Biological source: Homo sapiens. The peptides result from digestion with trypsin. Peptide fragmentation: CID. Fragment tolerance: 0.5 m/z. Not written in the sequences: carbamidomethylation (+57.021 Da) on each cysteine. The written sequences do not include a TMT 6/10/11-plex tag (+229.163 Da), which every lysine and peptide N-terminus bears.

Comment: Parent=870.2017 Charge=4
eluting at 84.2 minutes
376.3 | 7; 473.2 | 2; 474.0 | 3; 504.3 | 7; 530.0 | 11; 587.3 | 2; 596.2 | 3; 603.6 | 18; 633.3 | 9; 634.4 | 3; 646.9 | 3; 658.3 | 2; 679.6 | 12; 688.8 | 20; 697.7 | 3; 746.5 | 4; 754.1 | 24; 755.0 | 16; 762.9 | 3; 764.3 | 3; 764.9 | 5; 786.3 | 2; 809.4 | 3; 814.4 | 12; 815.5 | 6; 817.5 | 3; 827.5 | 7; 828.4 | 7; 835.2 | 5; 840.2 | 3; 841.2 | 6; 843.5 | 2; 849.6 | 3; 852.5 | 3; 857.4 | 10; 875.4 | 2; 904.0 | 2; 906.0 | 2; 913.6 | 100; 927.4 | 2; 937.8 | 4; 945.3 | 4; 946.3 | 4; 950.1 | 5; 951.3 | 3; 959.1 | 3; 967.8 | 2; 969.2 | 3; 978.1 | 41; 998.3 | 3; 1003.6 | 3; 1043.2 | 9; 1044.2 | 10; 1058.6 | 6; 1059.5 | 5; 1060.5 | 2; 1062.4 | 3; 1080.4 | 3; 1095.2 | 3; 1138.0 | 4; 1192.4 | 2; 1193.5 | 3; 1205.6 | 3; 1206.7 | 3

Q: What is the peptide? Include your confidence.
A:
#1 DELAGVMIFSTMEPEAPDLDLVEIEQK [99%]

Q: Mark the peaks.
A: 376.3 = y1; 504.3 = y2; 530.0 = b8²⁺; 587.3 = b3; 633.3 = y3; 634.4 = y3 isotope; 658.3 = b4; 746.5 = y4; 814.4 = b6; 815.5 = b6 isotope; 857.4 = y5-H2O; 875.4 = y5; 927.4 = b7-H2O; 1043.2 = y16²⁺; 1058.6 = b8; 1059.5 = b8 isotope; 1205.6 = b9; 1206.7 = b9 isotope

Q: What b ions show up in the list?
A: b3, b4, b6, b8 and b9.